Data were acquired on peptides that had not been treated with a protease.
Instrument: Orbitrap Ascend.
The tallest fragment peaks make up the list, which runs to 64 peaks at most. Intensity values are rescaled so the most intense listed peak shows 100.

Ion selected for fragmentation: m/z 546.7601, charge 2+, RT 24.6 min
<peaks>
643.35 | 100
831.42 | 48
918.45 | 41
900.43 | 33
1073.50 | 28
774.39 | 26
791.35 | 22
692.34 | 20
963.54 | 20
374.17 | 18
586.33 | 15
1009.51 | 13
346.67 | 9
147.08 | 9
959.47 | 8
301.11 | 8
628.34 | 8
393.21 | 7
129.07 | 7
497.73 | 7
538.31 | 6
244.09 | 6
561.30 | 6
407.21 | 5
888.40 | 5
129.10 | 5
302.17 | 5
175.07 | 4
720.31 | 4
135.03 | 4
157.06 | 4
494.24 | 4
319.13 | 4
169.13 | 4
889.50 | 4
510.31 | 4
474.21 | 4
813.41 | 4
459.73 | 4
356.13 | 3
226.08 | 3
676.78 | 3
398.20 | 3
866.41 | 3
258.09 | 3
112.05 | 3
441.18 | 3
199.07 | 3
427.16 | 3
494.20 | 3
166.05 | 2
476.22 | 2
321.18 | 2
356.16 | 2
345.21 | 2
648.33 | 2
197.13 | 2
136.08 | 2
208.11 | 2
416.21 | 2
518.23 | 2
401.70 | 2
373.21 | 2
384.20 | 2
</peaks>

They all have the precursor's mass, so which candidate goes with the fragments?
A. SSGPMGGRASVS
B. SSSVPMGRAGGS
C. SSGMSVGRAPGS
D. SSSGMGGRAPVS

Option D. The b and y ion matches total 5 for A, 7 for B, 5 for C and 15 for D.

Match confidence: almost certain
Annotation: 147.08 is a2, 157.06 is b2-H2O, 169.13 is internal-PV-CO, 175.07 is b2, 197.13 is internal-PV, 244.09 is b3-H2O, 301.11 is b4-H2O, 302.17 is y3, 319.13 is b4, 373.21 is y4, 407.21 is y9-H2O++, 416.21 is y9++, 459.73 is y10++, 494.24 is b11++, 586.33 is y6, 643.35 is y7, 720.31 is b8, 774.39 is y8, 791.35 is b9, 813.41 is y9-H2O, 831.42 is y9, 888.40 is b10, 900.43 is y10-H2O, 918.45 is y10